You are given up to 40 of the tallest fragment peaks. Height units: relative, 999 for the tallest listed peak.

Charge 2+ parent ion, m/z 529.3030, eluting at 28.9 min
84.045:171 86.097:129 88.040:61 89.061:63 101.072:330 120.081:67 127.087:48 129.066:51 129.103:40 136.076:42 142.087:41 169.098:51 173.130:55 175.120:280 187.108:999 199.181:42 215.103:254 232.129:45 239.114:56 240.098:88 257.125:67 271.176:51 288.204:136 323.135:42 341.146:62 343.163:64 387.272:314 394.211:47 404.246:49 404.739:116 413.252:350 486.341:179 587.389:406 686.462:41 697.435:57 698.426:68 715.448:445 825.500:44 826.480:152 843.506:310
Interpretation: DVQQTVVIR (99%)
Chemical formula: C45H80N14O15
Matched intensity: 82%
Residues the ladder does not order: D1-V2
Interpreted peaks:
- 175.12: y(1)
- 288.20: y(2)
- 387.27: y(3)
- 486.34: y(4)
- 587.39: y(5)
- 715.45: y(6)
- 843.51: y(7)
- 215.10: b(2)
- 343.16: b(3)
- 271.18: y(2)-17
- 697.44: y(6)-18
- 698.43: y(6)-17
- 825.50: y(7)-18
- 826.48: y(7)-17
- 413.25: y(7)-18^2
- 88.04: a(1)
- 187.11: a(2)
- 257.13: internal-QQ
- 84.05: imm(Q-17)
- 86.10: imm(L/I)
- 101.07: imm(Q)

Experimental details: Taxon: Fusarium graminearum. Experimental condition: extract: stress granule-enriched fraction. The protease here was trypsin. Note that the instrument was Q Exactive.